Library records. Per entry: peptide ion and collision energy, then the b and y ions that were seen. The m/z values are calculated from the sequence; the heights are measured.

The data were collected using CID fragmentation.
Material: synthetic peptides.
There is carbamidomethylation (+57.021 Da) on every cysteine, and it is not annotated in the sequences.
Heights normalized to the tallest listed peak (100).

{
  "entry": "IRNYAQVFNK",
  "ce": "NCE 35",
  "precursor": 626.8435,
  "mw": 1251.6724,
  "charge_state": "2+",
  "mzs": [1106.574,992.531,983.495,869.452,845.463,746.394,706.388,635.351,618.336,570.301,553.791,547.299,507.293,496.769,492.251,435.229,423.235,408.224,384.235,373.701,318.179,309.672,270.192,261.156],
  "intensities": [35,81,13,3,100,60,6,8,66,8,5,8,17,12,2,2,6,35,4,8,1,2,6,18],
  "ion": ["b9","b8","y8","y7","b7","b6","y6","y5","b5","y9++","b9++","b4","y4","b8++","y8++","y7++","b7++","y3","b3","b6++","y5++","b5++","b2","y2"]
}

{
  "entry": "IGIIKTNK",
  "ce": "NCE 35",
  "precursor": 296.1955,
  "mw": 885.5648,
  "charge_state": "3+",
  "mzs": [490.298,387.248,362.203,358.737,302.195,284.197,171.113],
  "intensities": [1,100,2,19,3,3,4],
  "ion": ["y4","y7++","y3","y6++","y5++","b3","b2"]
}

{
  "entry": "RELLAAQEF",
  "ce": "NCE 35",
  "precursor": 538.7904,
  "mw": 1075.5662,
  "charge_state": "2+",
  "mzs": [911.495,791.430,782.452,678.346,654.393,583.356,565.262,512.319,494.225,456.251,423.187,399.235,391.730,327.700,295.129,286.151,166.086],
  "intensities": [64,2,89,8,55,65,17,36,41,100,23,9,13,6,20,2,11],
  "ion": ["b8","y7","b7","y6","b6","b5","y5","b4","y4","b8++","y3","b3","b7++","b6++","y2","b2","y1"]
}

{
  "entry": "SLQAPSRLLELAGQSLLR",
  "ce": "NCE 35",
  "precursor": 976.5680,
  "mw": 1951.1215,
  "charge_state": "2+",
  "mzs": [1778.017,1752.013,1664.933,1552.917,1551.849,1464.817,1336.758,1279.737,1212.731,1208.700,1099.647,1095.616,986.563,966.573,933.052,889.512,876.510,857.520,853.489,832.970,812.481,776.428,744.436,740.405,732.912,728.436,684.920,673.399,640.372,616.378,604.854,584.304,550.327,548.311,488.319,401.287,400.219,329.182],
  "intensities": [32,2,11,6,6,15,13,28,34,26,28,85,21,13,19,4,11,100,11,4,26,17,28,17,4,9,4,30,6,6,4,4,2,4,6,4,6,4],
  "ion": ["b17","y16","b16","y14","b15","b14","b13","b12","y11","b11","y10","b10","y9","b9","y17++","b17++","y16++","y8","b8","b16++","y15++","b15++","y7","b7","b14++","y13++","y12++","y6","b12++","y5","b11++","b6","y10++","b10++","y4","y3","b4","b3"]
}

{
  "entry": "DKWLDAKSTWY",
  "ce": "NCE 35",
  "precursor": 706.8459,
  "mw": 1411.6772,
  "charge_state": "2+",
  "mzs": [1231.611,1169.563,1045.531,983.483,944.484,870.399,857.452,755.372,729.357,684.335,658.320,649.332,616.309,585.285,556.240,543.293,523.269,472.745,469.208,430.208,429.229,368.160,342.671,244.129],
  "intensities": [8,100,31,93,10,78,38,81,31,58,93,66,70,20,11,72,2,1,3,54,2,23,3,22],
  "ion": ["b10","y9","b9","y8","b8","y7","b7","y6","b6","y5","b5","y10++","b10++","y9++","y4","b4","b9++","b8++","y3","b3","b7++","y2","y5++","b2"]
}

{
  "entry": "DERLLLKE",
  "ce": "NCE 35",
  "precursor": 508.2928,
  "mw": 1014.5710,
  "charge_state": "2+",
  "mzs": [868.525,771.509,740.430,627.346,615.408,514.262,450.779,434.766,401.178,389.239,386.258,276.155,245.077,148.060],
  "intensities": [16,2,100,28,2,2,90,4,3,6,9,14,2,2],
  "ion": ["b7","y6","b6","b5","y5","b4","y7++","b7++","b3","y3","y6++","y2","b2","y1"]
}

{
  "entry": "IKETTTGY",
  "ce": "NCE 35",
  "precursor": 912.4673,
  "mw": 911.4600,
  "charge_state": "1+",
  "mzs": [799.383,731.393,674.372,671.288,573.324,542.246,472.277,441.198,371.229,340.150],
  "intensities": [20,89,100,20,48,14,40,5,18,10],
  "ion": ["y7","b7","b6","y6","b5","y5","b4","y4","b3","y3"]
}

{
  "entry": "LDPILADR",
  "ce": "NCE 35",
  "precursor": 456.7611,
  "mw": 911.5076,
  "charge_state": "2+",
  "mzs": [684.404,552.339,474.267,439.255,361.183,342.706,229.118],
  "intensities": [20,3,4,2,3,100,8],
  "ion": ["y6","b5","y4","b4","y3","y6++","b2"]
}

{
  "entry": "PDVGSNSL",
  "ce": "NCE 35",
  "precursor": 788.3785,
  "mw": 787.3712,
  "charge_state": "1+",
  "mzs": [691.326,657.284,576.299,570.252,477.230,456.209,420.209,369.177,333.177,312.155],
  "intensities": [9,82,100,65,22,37,9,20,5,17],
  "ion": ["y7","b7","y6","b6","y5","b5","y4","b4","y3","b3"]
}

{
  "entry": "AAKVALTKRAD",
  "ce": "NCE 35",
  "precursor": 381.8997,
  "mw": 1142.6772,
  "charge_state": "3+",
  "mzs": [873.515,774.447,703.410,655.414,590.326,554.366,536.827,505.827,501.309,489.278,470.309,441.282,437.261,387.727,370.245,361.183,352.208,295.666,277.687,271.176,245.143,143.081],
  "intensities": [2,3,2,1,16,10,35,5,100,17,3,9,64,4,30,10,10,20,2,1,2,10],
  "ion": ["y8","y7","y6","b7","y5","b6","y10++","b10++","y9++","y4","b9++","b5","y8++","y7++","b4","y3","y6++","y5++","b6++","b3","y4++","b2"]
}

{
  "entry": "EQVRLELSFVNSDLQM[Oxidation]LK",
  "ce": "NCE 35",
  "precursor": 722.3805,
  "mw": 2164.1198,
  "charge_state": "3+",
  "mzs": [1315.700,1297.646,1210.614,1201.658,1102.589,1063.545,1018.546,1010.014,964.477,955.521,954.517,953.472,904.982,879.955,868.489,850.434,826.932,815.925,770.390,763.402,759.383,755.405,705.869,701.870,658.354,649.326,648.375,626.362,605.810,601.332,551.798,535.291,532.276,513.278,482.742,478.264,434.748,425.721,407.232,382.205,378.206,357.177,260.197,258.108],
  "intensities": [5,4,2,11,28,14,6,53,80,19,16,25,11,23,10,48,7,22,3,36,21,5,12,32,30,36,19,2,14,100,40,31,20,7,16,10,2,4,22,2,2,2,10,2],
  "ion": ["b11","y11","y10","b10","b9","y9","y17++","b17++","y8","b8","y16++","b16++","y15++","b15++","b7","y7","y14++","b14++","y13++","y6","b13++","b6","y12++","b12++","b11++","y11++","y5","b5","y10++","b10++","b9++","y4","y9++","b4","y8++","b8++","b7++","y7++","y3","y6++","b6++","b3","y2","b2"]
}

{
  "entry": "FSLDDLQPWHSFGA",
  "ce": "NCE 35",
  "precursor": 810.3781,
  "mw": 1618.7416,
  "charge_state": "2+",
  "mzs": [1473.680,1385.648,1326.611,1272.564,1239.579,1157.537,1102.520,1042.510,929.426,916.441,819.388,801.368,765.854,737.344,736.844,704.315,693.328,691.330,663.809,636.786,620.293,579.272,578.246,518.236,463.219,381.177],
  "intensities": [1,3,4,8,7,9,6,17,16,3,15,100,20,41,2,6,10,12,6,2,3,4,7,11,9,2],
  "ion": ["b12","y12","b11","y11","b10","y10","b9","y9","y8","b8","b7","y7","b13++","b12++","y13++","y6","y12++","b6","b11++","y11++","b10++","y10++","b5","y5","b4","y4"]
}

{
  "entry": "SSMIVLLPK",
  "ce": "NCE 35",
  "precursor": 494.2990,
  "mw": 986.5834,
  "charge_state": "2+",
  "mzs": [841.485,813.527,744.432,682.486,631.348,569.402,518.264,470.334,450.783,419.196,407.267,357.250,341.747,306.112,244.166,235.670,175.071,147.113],
  "intensities": [5,57,52,77,64,95,18,57,20,50,100,82,2,20,50,9,16,7],
  "ion": ["b8","y7","b7","y6","b6","y5","b5","y4","y8++","b4","y7++","y3","y6++","b3","y2","y4++","b2","y1"]
}